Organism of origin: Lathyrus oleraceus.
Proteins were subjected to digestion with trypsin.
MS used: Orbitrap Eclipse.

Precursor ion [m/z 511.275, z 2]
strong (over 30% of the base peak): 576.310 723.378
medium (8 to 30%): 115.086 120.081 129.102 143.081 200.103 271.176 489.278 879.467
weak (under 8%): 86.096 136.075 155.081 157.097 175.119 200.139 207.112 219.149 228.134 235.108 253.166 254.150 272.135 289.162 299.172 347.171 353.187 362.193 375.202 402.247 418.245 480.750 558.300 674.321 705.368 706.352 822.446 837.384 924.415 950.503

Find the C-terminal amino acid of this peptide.
R, arginine.

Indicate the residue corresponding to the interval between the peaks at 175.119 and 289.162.
The match is asparagine (N): gap 114.043, residue mass 114.043.

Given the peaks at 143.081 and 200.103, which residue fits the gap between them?
Difference 57.022, in line with glycine (G) (residue mass 57.021).

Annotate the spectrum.
y_1 (175.12), y_2 (289.16), y_3 (402.25), y_4 (489.28), y_5 (576.31), y_6 (723.38), y_6²⁺ (362.19), y_7 (822.45), y_8 (879.47), y_9 (950.50), b_2 (143.08), b_3 (200.10), b_4 (299.17), y_2-NH3 (272.14), y_5-H2O (558.30), y_6-H2O (705.37), y_6-NH3 (706.35), y_6-H2O²⁺ (353.19), a_2 (115.09), a_4 (271.18), internal GV-CO (129.10), internal GV (157.10), internal IN-CO (200.14), internal FS-CO (207.11), internal IN (228.13), internal FS (235.11), internal AGVF (375.20), immonium L/I (86.10), immonium F (120.08)

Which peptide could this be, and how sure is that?
AAGVFSSINR
Confidence: 0.99

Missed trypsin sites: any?
No, none.